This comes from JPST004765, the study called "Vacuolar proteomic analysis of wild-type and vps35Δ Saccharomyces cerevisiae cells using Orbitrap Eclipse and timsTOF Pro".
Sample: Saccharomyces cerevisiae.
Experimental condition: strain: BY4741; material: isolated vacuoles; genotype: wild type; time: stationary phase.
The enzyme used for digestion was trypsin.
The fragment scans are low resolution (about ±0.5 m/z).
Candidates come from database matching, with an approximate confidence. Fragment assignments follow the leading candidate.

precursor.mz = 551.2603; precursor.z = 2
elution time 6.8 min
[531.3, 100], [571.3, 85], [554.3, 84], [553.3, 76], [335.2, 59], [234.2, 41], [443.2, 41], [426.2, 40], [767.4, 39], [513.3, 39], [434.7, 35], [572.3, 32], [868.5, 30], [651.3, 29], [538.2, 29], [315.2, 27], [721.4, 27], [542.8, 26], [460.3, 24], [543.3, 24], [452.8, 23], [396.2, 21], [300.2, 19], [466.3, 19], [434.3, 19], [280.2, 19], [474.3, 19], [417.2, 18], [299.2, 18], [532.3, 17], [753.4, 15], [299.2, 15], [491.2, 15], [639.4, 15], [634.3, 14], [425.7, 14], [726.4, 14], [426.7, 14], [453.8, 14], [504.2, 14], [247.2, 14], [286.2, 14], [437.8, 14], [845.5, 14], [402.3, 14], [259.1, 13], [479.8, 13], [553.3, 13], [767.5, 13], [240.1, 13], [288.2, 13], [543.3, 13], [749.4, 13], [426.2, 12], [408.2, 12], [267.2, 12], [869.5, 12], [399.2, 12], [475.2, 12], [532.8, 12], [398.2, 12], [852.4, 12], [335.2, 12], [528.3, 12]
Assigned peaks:
- y5, 531.3
- b5, 571.3
- b5-17, 554.3
- b5-18, 553.3
- y3, 335.2
- y2, 234.2
- b4, 443.2
- b4-17, 426.2
- b7, 767.4
- b5 isotope, 572.3
- b8, 868.5
- b6-17, 651.3
- b3, 315.2
- y4, 434.3
- y4-17, 417.2
- y5 isotope, 532.3
- b2-18, 240.1
- b7-18, 749.4
- b8 isotope, 869.5
Candidates:
#1 QEGQQPVTSQ, 0.99
PTMs: none; Molecular formula: C44H72N14O19; Protein's organism: Saccharomyces cerevisiae; Measured neutral mass: 1100.506 Da; Order taken from the database: Q1-G3, S9-Q10